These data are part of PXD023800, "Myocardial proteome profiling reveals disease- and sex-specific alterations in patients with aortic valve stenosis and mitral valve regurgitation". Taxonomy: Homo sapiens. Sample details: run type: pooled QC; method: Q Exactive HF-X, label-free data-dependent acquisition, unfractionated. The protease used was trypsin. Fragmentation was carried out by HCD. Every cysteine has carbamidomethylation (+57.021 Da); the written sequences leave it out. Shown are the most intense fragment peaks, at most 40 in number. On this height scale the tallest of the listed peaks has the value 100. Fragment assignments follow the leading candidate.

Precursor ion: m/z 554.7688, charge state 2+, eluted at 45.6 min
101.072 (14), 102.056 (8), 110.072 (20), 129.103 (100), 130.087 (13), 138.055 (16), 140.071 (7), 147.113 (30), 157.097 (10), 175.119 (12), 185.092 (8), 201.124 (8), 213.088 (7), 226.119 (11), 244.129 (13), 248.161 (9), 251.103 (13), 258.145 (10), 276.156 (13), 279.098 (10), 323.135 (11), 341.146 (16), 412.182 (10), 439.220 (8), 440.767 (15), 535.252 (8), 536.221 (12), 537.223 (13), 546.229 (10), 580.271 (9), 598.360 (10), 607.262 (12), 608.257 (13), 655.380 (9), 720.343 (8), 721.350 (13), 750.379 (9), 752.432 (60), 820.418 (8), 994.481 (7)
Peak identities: 129.103: y1-H2O, 147.113: y1, 341.146: b3-H2O, 101.072: imm(Q), 130.087: y1-NH3, 412.182: b4-H2O, 248.161: y2, 580.271: y4, 750.379: y6, 102.056: a1, 213.088: b2-H2O
Likeliest peptide: ETQAVNW[Dioxidation]TK
Conf.: probable
Modified residues: dioxidation on W7
Calculated monoisotopic mass: 1107.5197 Da
Error: +3.1 ppm
Share of listed intensity explained: 38%
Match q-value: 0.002
Source protein: Titin (TTN, Q8WZ42)
Protein positions: 20455-20463
Organism: Homo sapiens
Neutral mass: 1107.523 Da